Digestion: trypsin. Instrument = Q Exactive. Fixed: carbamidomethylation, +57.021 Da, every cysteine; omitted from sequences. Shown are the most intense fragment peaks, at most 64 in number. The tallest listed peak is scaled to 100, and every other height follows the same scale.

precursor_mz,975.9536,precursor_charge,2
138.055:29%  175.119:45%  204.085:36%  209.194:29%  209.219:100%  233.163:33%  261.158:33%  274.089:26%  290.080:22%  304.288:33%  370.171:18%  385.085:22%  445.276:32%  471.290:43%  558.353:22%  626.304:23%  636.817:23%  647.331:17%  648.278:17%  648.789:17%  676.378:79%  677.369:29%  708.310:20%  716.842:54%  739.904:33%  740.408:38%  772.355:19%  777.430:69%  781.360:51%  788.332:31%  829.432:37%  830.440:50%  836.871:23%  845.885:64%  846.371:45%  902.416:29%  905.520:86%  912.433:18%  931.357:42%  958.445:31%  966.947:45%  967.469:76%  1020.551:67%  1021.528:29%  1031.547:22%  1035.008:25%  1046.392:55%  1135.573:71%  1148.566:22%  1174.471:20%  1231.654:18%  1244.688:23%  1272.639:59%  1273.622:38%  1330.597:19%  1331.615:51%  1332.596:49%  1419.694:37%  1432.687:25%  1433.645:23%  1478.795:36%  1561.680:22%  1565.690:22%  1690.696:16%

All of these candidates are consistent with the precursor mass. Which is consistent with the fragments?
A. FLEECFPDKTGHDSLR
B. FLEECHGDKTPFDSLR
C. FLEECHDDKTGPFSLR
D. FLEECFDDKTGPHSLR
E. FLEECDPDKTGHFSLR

FLEECHDDKTGPFSLR, candidate C. The counts of b and y ions that match are 10 for A, 11 for B, 18 for C, 10 for D and 10 for E.

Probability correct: 0.99
Identified fragments: y1 at 175.12, a2 at 233.16, b2 at 261.16, internal EC at 290.08, y11²⁺ at 636.82, y6 at 676.38, y12-NH3²⁺ at 708.31, y12²⁺ at 716.84, y13-H2O²⁺ at 772.36, y7 at 777.43, y13²⁺ at 781.36, y14-H2O²⁺ at 836.87, y14²⁺ at 845.89, y15²⁺ at 902.42, y8 at 905.52, b7 at 931.36, prec-H2O²⁺ at 966.95, y9 at 1020.55, b8 at 1046.39, y10 at 1135.57, b9 at 1174.47, y11 at 1272.64, y12 at 1432.69, y13 at 1561.68